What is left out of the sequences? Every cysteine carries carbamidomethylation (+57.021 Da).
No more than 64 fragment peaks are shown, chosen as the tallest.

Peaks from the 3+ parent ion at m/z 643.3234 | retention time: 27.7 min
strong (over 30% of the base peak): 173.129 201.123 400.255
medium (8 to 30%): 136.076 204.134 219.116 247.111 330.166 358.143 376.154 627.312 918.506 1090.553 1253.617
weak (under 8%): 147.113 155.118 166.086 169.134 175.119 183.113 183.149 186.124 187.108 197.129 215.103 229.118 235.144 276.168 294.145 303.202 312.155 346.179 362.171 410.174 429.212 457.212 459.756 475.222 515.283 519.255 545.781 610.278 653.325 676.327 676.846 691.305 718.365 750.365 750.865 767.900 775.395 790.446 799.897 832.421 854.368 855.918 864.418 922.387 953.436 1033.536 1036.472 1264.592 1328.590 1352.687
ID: TVEVM(ox)VYGDGAFKDPVGK, 0.99
Modified residues: oxidation on M5
Theoretical neutral mass: 1926.9397 Da
Share of listed intensity explained: 85%
Bonds covered: 14 of 17
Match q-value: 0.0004
Residues whose order the peaks leave open: T1-V2, G10-A11, F12-K13
Assignments: 136.076 [immonium Y], 147.113 [y1], 169.134 [internal-PV-CO], 173.129 [a2], 183.113 [b2-H2O], 186.124 [y2-H2O], 187.108 [y2-NH3], 197.129 [internal-PV], 201.123 [b2], 204.134 [y2], 219.116 [internal-VM(ox)-CO], 229.118 [internal-VE], 247.111 [internal-VM(ox)], 276.168 [internal-FK], 303.202 [y3], 312.155 [b3-H2O], 330.166 [b3], 346.179 [internal-VM(ox)V], 358.143 [internal-EVM(ox)-H2O], 376.154 [internal-EVM(ox)], 400.255 [y4], 410.174 [internal-M(ox)VY], 459.756 [y9(2+)], 475.222 [internal-VEVM(ox)], 515.283 [y5], 545.781 [y11(2+)], 627.312 [y12(2+)], 676.846 [y13(2+)], 718.365 [y14-CH4SO(2+)], 750.365 [y14(2+)], 750.865 [y14(2+) 13C], 767.900 [y15-CH4SO(2+)], 790.446 [y7], 799.897 [y15(2+)], 832.421 [y16-CH4SO(2+)], 864.418 [y16(2+)], 918.506 [y9], 1033.536 [y10], 1090.553 [y11], 1253.617 [y12], 1352.687 [y13]

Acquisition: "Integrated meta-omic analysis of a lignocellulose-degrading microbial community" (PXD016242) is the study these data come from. Recorded for this sample: organism: SEM1b microbial consortium (Ruminiclostridium thermocellum, Coprothermobacter proteolyticus, Methanothermobacter thermautotrophicus and others); material: cells from culture; medium: spruce cellulose medium; time: 38 h. The proteins had been digested by trypsin. Instrument: Q Exactive (fragmentation by HCD).